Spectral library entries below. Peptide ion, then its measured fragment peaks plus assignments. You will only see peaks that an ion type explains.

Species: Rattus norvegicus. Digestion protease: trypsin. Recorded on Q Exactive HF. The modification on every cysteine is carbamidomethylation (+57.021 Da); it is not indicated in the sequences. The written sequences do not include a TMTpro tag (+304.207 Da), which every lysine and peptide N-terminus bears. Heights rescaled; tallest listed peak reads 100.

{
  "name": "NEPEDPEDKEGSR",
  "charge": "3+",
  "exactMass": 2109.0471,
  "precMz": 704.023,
  "peaks": [[175.119, 4, "y1"], [305.214, 6, "cleaved tag"], [319.172, 6, "y3"], [419.257, 5, "b1"], [520.305, 4, "a2"], [548.300, 14, "b2"], [774.393, 4, "b4"], [880.517, 14, "y5"], [889.421, 45, "b5"], [995.544, 5, "y6"], [1221.639, 100, "y8"], [1230.543, 3, "b8"], [1562.759, 15, "y11"], [2110.053, 56, "p"]]
}
Confidence: 0.99

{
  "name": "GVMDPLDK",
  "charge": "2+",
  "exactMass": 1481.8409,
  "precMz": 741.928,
  "peaks": [[305.214, 16, "cleaved tag"], [362.236, 11, "b1"], [433.309, 7, "a2"], [451.320, 44, "y1"], [461.304, 16, "b2"], [566.346, 13, "y2"], [592.345, 12, "b3"], [707.372, 100, "b4"], [776.484, 99, "y4"], [891.510, 9, "y5"], [917.508, 8, "b6"], [1022.553, 8, "y6"], [1032.534, 23, "b7"], [1482.843, 92, "p"]]
}
Confidence: 0.99

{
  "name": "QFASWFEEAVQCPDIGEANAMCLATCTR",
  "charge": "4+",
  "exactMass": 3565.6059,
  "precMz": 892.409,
  "peaks": [[120.081, 71, "imm(F)"], [159.092, 66, "imm(W)"], [175.119, 10, "y1"], [213.087, 29, "internal PD"], [259.092, 19, "internal EE"], [277.118, 30, "internal FE"], [289.096, 13, "internal QC"], [326.171, 9, "internal PDI"], [373.117, 20, "internal CPD"], [406.161, 22, "internal FEE"], [433.273, 19, "b1"], [436.197, 16, "y3"], [512.235, 9, "internal PDIGE"], [537.245, 42, "y4"], [580.341, 20, "b2"], [608.282, 58, "y5"], [651.379, 58, "b3"], [720.400, 36, "b4-H2O"], [721.364, 37, "y6"], [738.411, 87, "b4"], [881.396, 75, "y7"], [896.495, 20, "a5"], [906.479, 53, "b5-H2O"], [924.490, 100, "b5"], [1012.437, 48, "y8"], [1071.559, 63, "b6"], [1083.474, 23, "y9"], [1197.517, 22, "y10"], [1200.601, 39, "b7"], [1268.554, 18, "y11"], [1329.644, 30, "b8"], [1400.682, 28, "b9"], [1454.618, 28, "y13"], [1779.781, 19, "y16"], [1787.838, 9, "b12"]]
}
Confidence: 0.99

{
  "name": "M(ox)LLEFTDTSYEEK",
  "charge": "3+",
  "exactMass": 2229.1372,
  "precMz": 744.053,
  "peaks": [[120.081, 58, "imm(F)"], [136.076, 40, "imm(Y)"], [217.082, 11, "internal TD"], [305.214, 23, "cleaved tag"], [451.320, 54, "y1"], [452.250, 25, "b1"], [501.335, 9, "b2-CH4SO"], [565.334, 48, "b2"], [580.362, 48, "y2"], [614.419, 14, "b3-CH4SO"], [650.423, 9, "a3"], [678.418, 55, "b3"], [691.395, 12, "y3-H2O"], [709.405, 52, "y3"], [807.460, 100, "b4"], [872.469, 20, "y4"], [890.530, 11, "b5-CH4SO"], [954.529, 28, "b5"], [959.501, 12, "y5"], [1055.577, 12, "b6"], [1106.607, 10, "b7-CH4SO"]]
}
Confidence: 0.99

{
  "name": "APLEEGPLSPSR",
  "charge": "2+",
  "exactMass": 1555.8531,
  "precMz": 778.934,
  "peaks": [[175.119, 4, "y1"], [305.214, 6, "cleaved tag"], [342.177, 4, "y3-NH3"], [348.256, 9, "a1"], [359.203, 3, "y3"], [376.251, 23, "b1"], [446.235, 2, "y4"], [586.388, 2, "b3"], [656.373, 2, "y6"], [713.394, 19, "y7"], [715.429, 4, "b4"], [842.436, 9, "y8"], [844.473, 5, "b5"], [901.495, 5, "b6"], [971.479, 4, "y9"], [1084.561, 2, "y10"], [1111.631, 2, "b8"], [1164.591, 2, "y11-NH3"], [1181.615, 41, "y11"], [1198.663, 2, "b9"], [1556.859, 100, "p"]]
}
Confidence: 0.99